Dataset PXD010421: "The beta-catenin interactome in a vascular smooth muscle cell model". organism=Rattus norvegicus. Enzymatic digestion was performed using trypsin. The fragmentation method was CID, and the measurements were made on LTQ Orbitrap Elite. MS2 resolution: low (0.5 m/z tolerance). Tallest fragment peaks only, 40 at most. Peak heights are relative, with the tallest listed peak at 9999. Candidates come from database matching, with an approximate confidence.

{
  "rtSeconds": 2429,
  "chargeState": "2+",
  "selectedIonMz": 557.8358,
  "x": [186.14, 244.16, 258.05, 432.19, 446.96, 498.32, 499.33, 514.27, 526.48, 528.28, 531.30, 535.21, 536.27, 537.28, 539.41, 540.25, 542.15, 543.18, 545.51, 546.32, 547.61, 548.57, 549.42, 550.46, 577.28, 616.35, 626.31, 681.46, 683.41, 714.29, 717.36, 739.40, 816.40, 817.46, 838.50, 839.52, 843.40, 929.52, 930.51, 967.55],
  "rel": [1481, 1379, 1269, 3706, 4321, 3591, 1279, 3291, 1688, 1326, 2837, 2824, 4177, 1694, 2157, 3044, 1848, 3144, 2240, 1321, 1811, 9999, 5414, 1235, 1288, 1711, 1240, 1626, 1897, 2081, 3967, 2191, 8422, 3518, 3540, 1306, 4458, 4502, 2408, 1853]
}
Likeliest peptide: [+57.0215]-KLVWVPSTK (probable, 85%)
Calculated monoisotopic mass: 1113.6546 Da
Matched intensity: 38%
Bond coverage: 5 of 8
Protein: Myosin-9 (Myh9, Q62812)
Position in protein: 30-38
Protein's organism: Rattus norvegicus
Residues the ladder does not order: P6-K9
Matched peaks: b1 (186.14); y4 (432.19); y5 (531.30); p-H2O^2 (548.57); b5 (683.41); y6 (717.36); y7 (816.40); y7 isotope (817.46); y8 (929.52); y8 isotope (930.51)